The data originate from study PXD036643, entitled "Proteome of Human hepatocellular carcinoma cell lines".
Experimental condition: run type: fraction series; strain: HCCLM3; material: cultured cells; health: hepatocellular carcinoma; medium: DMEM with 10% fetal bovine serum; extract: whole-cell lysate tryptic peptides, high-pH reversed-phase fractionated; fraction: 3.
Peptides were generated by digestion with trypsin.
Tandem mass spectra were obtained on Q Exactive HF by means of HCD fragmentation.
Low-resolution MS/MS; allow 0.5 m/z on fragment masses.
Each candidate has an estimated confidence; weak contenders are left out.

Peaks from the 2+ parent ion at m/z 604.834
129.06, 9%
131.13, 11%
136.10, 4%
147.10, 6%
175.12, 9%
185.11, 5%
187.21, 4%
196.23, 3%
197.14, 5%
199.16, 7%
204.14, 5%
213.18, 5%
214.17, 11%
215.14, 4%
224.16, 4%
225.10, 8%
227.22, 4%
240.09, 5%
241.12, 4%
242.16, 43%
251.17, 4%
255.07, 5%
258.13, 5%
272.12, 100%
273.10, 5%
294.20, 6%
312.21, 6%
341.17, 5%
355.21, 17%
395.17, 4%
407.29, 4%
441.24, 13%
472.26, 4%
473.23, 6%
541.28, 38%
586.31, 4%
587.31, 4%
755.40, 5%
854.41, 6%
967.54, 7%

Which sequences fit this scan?
#1 LQLVVDPGDPR	99%

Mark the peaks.
  175.12 y1
  214.17 a2
  224.16 b2-H2O
  225.10 b2-NH3
  242.16 b2
  255.07 y2-NH3
  272.12 y2
  355.21 b3
  541.28 y5
  755.40 y7
  854.41 y8
  967.54 y9

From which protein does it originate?
Serine/threonine-protein kinase PAK 4 (PAK4, O96013), residues 308 to 318.

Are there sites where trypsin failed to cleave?
Missed cleavages: none.

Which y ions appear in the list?
y1, y2, y5, y7, y8 and y9.

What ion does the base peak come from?
The signal at m/z 272.12 is annotated y2: the last 2 residues (PR), charge 1+.